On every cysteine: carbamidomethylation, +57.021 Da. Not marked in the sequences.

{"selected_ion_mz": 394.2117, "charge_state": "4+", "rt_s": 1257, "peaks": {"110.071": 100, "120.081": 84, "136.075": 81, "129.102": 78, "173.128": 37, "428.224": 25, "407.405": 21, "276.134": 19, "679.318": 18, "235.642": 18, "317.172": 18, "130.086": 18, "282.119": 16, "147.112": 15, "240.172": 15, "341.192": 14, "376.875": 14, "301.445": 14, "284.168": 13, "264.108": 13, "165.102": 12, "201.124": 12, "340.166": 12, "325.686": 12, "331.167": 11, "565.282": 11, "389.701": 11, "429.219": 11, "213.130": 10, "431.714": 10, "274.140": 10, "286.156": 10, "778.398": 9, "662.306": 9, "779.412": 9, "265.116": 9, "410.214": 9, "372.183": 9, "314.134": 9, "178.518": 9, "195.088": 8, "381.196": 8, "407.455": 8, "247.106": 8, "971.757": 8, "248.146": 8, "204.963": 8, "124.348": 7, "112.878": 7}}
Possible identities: {"KKFQYTVNHSGHK": "99%"}
Elemental formula: C71H108N22O19
Precursor mass error: +1.0 ppm
Matched intensity: 74%
Bonds covered: 8 of 12
Observed mass: 1572.818 Da
Order not fixed by the main ion series: F3-T6
Fragment assignments:
* 147.112 = y1
* 284.168 = y2
* 341.192 = y3
* 428.224 = y4
* 565.282 = y5
* 679.318 = y6
* 340.166 = y6^2
* 778.398 = y7
* 389.701 = y7^2
* 129.102 = b2^2
* 130.086 = y1-NH3
* 410.214 = y4-H2O
* 274.140 = y5-H2O^2
* 662.306 = y6-NH3
* 431.714 = y8-NH3^2
* 240.172 = b2-NH3
* 779.412 = b6-NH3
* 173.128 = int TV-CO
* 195.088 = int GH
* 201.124 = int TV
* 247.106 = int YT-H2O
* 264.108 = int HSG-H2O
* 265.116 = int YT
* 276.134 = int FQ
* 282.119 = int HSG
* 110.071 = imm H
* 120.081 = imm F
* 136.075 = imm Y

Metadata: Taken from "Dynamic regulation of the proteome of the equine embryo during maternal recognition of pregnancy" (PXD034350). Species of origin: Equus caballus. The digestion used trypsin. Mass spectrometer Q Exactive HF, fragmentation HCD.